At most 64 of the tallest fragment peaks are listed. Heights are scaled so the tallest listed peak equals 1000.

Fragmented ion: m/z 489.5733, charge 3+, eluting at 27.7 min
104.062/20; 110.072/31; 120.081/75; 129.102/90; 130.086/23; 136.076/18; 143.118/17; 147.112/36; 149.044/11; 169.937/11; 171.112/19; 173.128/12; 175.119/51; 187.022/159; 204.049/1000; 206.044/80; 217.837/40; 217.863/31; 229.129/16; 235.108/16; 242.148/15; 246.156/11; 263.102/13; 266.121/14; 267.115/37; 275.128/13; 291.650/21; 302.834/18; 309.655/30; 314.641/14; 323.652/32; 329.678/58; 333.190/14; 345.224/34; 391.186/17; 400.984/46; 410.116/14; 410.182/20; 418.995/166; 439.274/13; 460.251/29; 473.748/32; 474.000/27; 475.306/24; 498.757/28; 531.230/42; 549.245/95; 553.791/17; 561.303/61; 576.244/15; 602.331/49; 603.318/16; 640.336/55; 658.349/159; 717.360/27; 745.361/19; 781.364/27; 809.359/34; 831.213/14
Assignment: M(ox)ARSSPYPTDVAR [very strong, 99%]
Calculated monoisotopic mass: 1465.6984 Da; Precursor mass error: -0.2 ppm; Explained intensity: 25%; Bond coverage: 8 of 12; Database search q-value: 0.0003
Ion assignments:
ion	m/z
y6	658.349
b5	549.245
y5	561.303
y6^2	329.678
y6-H2O	640.336
y1	175.119
b5-H2O	531.230
y3	345.224
b7	809.359
b6^2	323.652
y4	460.251
a7	781.364
b7-CH4SO	745.361
imm(Y)	136.076
y2-NH3	229.129
b5-H2O^2	266.121
b5^2	275.128
y2	246.156

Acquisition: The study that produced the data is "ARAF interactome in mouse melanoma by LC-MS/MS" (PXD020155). Organism of origin: Mus musculus. Sample details: strain: NRAS-mutated mouse melanoma cells; material: cultured melanoma cells; medium: HAM F-12 with 10% fetal bovine serum; extract: anti-ARAF immunoprecipitation, on-bead tryptic digest. Digestion was done with trypsin. These are HCD spectra acquired on Q Exactive HF-X.